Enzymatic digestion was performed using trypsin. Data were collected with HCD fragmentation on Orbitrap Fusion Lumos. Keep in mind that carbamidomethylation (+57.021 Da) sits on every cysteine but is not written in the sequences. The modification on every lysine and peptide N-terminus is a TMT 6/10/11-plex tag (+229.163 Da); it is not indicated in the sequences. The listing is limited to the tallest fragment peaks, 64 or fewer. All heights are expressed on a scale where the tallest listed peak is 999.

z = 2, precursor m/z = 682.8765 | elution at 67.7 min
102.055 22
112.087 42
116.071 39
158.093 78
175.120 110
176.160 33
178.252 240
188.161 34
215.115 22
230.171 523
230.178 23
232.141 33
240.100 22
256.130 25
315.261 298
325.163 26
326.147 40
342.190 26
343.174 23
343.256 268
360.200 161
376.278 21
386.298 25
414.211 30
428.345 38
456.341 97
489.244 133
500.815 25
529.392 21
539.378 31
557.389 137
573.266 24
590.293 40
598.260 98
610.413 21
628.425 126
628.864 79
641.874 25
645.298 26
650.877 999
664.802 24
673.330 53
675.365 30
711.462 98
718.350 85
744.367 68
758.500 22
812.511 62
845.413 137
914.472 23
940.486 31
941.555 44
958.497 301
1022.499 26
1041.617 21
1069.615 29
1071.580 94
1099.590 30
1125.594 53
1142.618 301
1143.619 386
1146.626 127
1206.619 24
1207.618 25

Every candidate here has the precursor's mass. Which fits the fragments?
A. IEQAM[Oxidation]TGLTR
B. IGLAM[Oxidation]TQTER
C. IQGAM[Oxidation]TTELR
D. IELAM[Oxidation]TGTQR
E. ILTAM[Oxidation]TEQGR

The answer is E.

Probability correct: 99%
Peaks accounted for:
102.06 immonium E
112.09 immonium R-NH3
158.09 y1-NH3
175.12 y1
215.12 y2-NH3
230.17 tag ion
232.14 y2
315.26 a1
342.19 y3-H2O
343.17 y3-NH3
343.26 b1
360.20 y3
428.35 a2
456.34 b2
489.24 y4
529.39 a3
539.38 b3-H2O
557.39 b3
573.27 y5-NH3
590.29 y5
610.41 b4-H2O
628.43 b4
650.88 prec-CH4SO^2
673.33 y6-CH4SO
711.46 b5-CH4SO
744.37 y7-CH4SO
812.51 b6-CH4SO
845.41 y8-CH4SO
941.56 b7-CH4SO
958.50 y9-CH4SO
1022.50 y9
1069.62 b8-CH4SO